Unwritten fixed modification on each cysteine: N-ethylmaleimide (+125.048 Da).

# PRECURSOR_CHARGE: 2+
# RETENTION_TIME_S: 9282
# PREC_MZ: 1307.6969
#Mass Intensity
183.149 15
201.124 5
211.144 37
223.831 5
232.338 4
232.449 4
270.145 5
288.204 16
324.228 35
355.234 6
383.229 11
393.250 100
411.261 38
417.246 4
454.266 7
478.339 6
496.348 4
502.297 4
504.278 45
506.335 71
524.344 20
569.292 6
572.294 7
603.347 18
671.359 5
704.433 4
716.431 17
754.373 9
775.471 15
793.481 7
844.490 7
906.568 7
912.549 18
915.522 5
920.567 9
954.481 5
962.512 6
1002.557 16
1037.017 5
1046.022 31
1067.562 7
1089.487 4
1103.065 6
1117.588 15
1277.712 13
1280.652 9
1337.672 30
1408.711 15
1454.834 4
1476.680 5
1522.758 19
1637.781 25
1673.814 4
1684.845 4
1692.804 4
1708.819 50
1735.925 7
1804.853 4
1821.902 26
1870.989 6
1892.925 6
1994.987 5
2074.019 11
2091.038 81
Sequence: (+26)-ALLSLPTAIADNAGYDSAQLVSELR
Est. probability: 0.90
Mods: an acetaldehyde adduct on the N-terminus; Precursor mass error: +5.4 ppm; Intensity explained: 85%; Order not fixed by the main ion series: A1-L2, P6-T7, L24-R25
Peaks accounted for:
a2	183.149
int(LS)	201.124
b2	211.144
int(PTA)	270.145
y2	288.204
b3	324.228
int(LPTA)	383.229
b4-H2O	393.250
b4	411.261
y3	417.246
int(PTAIA)	454.266
a5	496.348
y4	504.278
b5-H2O	506.335
b5	524.344
int(PTAIAD)	569.292
y5	603.347
b7-H2O	704.433
y6	716.431
b8-H2O	775.471
b8	793.481
y7	844.490
b9	906.568
y8	915.522
y9	1002.557
y20-H2O^2+	1037.017
y20^2+	1046.022
y10	1117.588
b13	1277.712
y11	1280.652
y12	1337.672
y13	1408.711
y14	1522.758
y15	1637.781
y16	1708.819
y17	1821.902
y18	1892.925
y20-NH3	2074.019
y20	2091.038

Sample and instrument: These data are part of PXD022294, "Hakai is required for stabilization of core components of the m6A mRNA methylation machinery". Source species: Drosophila melanogaster. Recorded for this sample: strain: S2R+; material: cells; silac mix: Hakai knockdown (heavy) vs lacZ control knockdown (light), forward. The digestion used trypsin. Spectra from Q Exactive Plus, fragmentation method HCD.